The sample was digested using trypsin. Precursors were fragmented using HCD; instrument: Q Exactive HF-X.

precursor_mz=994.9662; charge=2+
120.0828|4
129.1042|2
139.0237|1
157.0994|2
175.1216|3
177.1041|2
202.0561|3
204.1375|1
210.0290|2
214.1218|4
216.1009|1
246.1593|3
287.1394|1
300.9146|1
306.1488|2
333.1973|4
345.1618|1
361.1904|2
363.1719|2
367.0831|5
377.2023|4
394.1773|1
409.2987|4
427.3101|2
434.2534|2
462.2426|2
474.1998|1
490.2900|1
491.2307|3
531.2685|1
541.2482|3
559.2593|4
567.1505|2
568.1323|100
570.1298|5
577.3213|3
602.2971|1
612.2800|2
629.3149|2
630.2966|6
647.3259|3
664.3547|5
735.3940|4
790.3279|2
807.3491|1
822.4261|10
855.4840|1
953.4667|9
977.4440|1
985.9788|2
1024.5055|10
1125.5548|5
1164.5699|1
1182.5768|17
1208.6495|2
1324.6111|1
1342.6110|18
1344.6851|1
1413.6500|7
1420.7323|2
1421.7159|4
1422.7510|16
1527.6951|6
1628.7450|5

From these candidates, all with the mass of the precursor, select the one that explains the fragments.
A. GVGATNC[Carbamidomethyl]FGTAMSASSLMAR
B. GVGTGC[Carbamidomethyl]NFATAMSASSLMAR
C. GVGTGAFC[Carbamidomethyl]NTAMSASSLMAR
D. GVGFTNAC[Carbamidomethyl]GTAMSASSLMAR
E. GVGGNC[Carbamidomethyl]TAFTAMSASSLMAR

D
Count the b and y ions that match: 15 for A, 13 for B, 13 for C, 21 for D and 13 for E.

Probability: 99%
Marked peaks: 175.12 = y1+, 246.16 = y2+, 377.20 = y3+, 490.29 = y4+, 577.32 = y5+, 664.35 = y6+, 735.39 = y7+, 822.43 = y8+, 953.47 = y9+, 1024.51 = y10+, 1125.55 = y11+, 1182.58 = y12+, 1342.61 = y13+, 1413.65 = y14+, 1527.70 = y15+, 1628.75 = y16+, 157.10 = b2+, 214.12 = b3+, 361.19 = b4+, 462.24 = b5+, 647.33 = b7+, 1164.57 = y12-H2O+, 1324.61 = y13-H2O+, 559.26 = b6-NH3+, 629.31 = b7-H2O+, 630.30 = b7-NH3+, 790.33 = b8-NH3+, 129.10 = a2+, 333.20 = a4+, 216.10 = internal TN, 287.14 = internal TNA, 306.15 = internal GFT, 345.16 = internal FTN-H2O, 363.17 = internal FTN, 120.08 = immonium F